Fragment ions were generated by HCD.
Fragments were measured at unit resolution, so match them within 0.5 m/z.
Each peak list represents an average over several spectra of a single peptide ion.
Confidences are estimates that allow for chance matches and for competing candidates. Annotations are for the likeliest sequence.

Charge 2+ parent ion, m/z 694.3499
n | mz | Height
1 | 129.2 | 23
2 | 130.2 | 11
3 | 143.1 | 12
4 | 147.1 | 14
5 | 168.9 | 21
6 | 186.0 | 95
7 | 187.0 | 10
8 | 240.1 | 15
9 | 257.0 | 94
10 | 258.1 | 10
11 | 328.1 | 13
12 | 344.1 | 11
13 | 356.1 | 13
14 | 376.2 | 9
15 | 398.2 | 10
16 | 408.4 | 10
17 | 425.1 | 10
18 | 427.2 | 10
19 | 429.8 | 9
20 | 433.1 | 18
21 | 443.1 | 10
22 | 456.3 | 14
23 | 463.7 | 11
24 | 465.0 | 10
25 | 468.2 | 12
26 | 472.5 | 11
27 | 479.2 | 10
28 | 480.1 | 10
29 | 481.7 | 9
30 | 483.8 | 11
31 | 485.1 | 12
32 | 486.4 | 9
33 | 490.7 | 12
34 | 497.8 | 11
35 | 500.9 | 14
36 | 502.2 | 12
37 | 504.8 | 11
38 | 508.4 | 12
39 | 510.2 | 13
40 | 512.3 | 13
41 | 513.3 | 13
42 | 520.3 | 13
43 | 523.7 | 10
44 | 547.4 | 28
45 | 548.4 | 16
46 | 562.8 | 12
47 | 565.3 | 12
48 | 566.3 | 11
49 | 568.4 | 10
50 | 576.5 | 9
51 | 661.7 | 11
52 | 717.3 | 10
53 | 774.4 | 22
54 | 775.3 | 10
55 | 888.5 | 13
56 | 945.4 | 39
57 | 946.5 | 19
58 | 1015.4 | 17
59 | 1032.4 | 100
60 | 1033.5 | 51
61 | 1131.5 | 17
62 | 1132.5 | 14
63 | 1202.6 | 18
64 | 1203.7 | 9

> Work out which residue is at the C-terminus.
Lysine, symbol K.

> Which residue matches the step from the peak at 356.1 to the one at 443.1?
The separation is 87.0, consistent with serine (S) at residue mass 87.0.

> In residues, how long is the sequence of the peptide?
Length: 16 residues.

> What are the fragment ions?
{"y1 +K": 147.1, "y4 +SAA": 376.2, "y5 +G": 433.1, "y6 +N": 547.4, "y8 +GL": 717.3, "y9 +G": 774.4, "y10 +N": 888.5, "y11 +G": 945.4, "y12 +S": 1032.4, "y13 +V": 1131.5, "y14 +A": 1202.6, "b2 +GQ": 186.0, "b3 +A": 257.0, "b4 +V": 356.1, "b5 +S": 443.1, "y12-17": 1015.4, "b2-17": 168.9, "b3-17": 240.1, "b5-18": 425.1, "a4": 328.1, "y9+i": 775.3, "y11+i": 946.5, "y12+i": 1033.5, "y13+i": 1132.5, "y14+i": 1203.7}

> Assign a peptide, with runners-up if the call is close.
{"GQAVSGNGGLNGSAAK": "99%"}